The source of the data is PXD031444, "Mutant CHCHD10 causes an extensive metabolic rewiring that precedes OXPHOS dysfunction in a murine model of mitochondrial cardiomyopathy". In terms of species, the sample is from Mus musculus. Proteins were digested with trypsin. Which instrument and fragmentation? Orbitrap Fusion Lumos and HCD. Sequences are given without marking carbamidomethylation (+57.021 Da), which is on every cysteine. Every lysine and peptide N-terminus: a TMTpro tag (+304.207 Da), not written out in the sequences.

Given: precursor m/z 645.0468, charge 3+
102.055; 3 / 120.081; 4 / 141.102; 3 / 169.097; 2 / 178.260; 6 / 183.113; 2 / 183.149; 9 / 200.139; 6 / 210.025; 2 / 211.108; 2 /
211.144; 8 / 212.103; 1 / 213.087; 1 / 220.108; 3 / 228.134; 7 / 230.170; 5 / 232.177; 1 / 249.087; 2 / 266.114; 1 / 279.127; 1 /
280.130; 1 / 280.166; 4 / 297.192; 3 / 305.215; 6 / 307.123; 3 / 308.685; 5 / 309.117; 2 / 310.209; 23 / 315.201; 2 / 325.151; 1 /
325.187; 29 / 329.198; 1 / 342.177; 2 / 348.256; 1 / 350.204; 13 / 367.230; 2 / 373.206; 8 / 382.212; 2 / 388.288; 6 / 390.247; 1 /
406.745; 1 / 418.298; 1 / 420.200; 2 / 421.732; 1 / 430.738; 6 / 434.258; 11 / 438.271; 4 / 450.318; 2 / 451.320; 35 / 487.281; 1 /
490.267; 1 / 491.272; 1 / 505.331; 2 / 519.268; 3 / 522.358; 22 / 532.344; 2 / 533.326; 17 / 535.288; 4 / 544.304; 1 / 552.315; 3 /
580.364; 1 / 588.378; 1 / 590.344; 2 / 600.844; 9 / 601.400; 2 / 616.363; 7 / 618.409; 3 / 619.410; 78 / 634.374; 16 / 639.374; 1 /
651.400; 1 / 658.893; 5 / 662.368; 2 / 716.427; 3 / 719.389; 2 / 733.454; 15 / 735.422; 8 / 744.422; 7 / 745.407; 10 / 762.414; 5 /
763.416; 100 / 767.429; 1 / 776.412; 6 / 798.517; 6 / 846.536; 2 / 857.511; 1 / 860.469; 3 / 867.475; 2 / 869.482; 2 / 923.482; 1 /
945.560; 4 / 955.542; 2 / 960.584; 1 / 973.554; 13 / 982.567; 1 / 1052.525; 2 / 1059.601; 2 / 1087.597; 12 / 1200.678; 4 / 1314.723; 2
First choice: EVTEPLNLNPAK (near certain)
Formula: C74[13C]14H147N17[15N]4O26; Calculated mass: 1932.1177 Da; Precursor mass error: +0.4 ppm
Fragment annotation:
* 763.416 = b4
* 619.410 = y3
* 451.320 = y1
* 325.187 = internal-PLN
* 310.209 = y3(2+)
* 522.358 = y2
* 533.326 = b2
* 634.374 = b3
* 733.454 = y4
* 973.554 = b6
* 1087.597 = b7
* 434.258 = b1
* 745.407 = b4-H2O
* 183.149 = internal-PL-CO
* 735.422 = a4
* 211.144 = internal-PL
* 616.363 = b3-H2O
* 228.134 = internal-LN
* 305.215 = tag ion
* 200.139 = internal-LN-CO
* 438.271 = internal-PLNL
* 1200.678 = b8
* 945.560 = a6
* 860.469 = b5
* 552.315 = internal-PLNLN
* 141.102 = internal-PA-CO
* 102.055 = Imm-E
* 716.427 = y4-NH3
* 601.400 = y3-H2O
* 169.097 = internal-PA
* 1059.601 = a7
* 342.177 = internal-NLN
* 955.542 = b6-H2O
* 846.536 = y5
* 505.331 = a2
* 367.230 = y4(2+)
* 1314.723 = b9
* 212.103 = internal-NP
* 960.584 = y6
* 639.374 = precursor-NH3(3+)